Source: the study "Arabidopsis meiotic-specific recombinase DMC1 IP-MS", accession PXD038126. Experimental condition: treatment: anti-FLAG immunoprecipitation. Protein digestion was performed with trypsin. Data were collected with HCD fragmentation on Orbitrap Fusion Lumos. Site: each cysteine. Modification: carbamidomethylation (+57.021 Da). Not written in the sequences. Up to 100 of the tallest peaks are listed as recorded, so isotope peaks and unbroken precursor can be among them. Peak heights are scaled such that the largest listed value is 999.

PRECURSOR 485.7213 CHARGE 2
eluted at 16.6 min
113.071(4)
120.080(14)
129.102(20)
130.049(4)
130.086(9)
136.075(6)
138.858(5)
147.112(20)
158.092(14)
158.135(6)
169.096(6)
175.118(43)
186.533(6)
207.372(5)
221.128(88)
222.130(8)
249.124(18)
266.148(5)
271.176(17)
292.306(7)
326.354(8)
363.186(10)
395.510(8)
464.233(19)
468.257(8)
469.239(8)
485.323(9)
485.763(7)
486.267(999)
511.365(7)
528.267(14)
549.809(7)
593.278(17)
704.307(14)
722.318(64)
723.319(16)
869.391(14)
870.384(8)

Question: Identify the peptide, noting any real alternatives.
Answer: TFEETSEK
Confidence: 99%

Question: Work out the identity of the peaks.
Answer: 120.080 = F immonium; 129.102 = y1-H2O; 130.086 = y1-NH3; 147.112 = y1; 221.128 = a2; 222.130 = a2 isotope; 249.124 = b2; 363.186 = y3; 464.233 = y4; 593.278 = y5; 704.307 = y6-H2O; 722.318 = y6; 723.319 = y6 isotope; 869.391 = y7

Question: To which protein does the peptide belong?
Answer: Vesicle-associated protein 1-3 (PVA13, Q84WW5), residues 166 to 173; it is shared, with other genes numbering 2.